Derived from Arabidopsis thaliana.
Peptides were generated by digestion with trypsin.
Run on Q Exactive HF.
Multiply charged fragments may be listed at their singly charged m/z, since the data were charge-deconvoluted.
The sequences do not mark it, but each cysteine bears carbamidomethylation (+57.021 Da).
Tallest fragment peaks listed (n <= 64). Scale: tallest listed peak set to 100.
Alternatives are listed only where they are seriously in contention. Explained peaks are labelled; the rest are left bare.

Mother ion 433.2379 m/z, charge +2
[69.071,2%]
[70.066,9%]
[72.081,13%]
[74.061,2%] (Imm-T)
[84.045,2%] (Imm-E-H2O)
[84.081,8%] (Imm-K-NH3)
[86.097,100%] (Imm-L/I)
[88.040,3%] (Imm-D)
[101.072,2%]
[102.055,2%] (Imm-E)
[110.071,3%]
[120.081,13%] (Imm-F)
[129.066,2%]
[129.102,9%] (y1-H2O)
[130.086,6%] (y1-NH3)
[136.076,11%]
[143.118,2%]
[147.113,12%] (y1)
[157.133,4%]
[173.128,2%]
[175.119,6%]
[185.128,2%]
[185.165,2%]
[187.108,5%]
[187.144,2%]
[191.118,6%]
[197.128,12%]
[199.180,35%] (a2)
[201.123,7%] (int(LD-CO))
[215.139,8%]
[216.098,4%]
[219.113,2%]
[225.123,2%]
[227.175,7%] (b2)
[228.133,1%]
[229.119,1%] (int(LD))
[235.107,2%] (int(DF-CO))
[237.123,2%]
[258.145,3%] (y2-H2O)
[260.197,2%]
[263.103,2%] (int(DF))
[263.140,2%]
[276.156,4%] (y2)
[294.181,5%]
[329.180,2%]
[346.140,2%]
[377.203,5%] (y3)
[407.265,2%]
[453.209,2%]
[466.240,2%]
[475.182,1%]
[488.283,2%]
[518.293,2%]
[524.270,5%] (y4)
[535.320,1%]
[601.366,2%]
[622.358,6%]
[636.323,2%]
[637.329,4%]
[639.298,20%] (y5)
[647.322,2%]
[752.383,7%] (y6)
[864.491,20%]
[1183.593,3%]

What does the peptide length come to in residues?
Residues: 7.

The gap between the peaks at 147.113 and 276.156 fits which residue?
The distance between the peaks is 129.043, which fits the residue mass of glutamate (E), 129.043.

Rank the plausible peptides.
LLDFTEK
Certainty: firm
Alternatives: none in contention

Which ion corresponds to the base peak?
The annotation at m/z 86.097 is Imm-L/I, which stands for the immonium ion of leucine or isoleucine.

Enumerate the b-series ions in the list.
b2.

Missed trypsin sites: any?
None.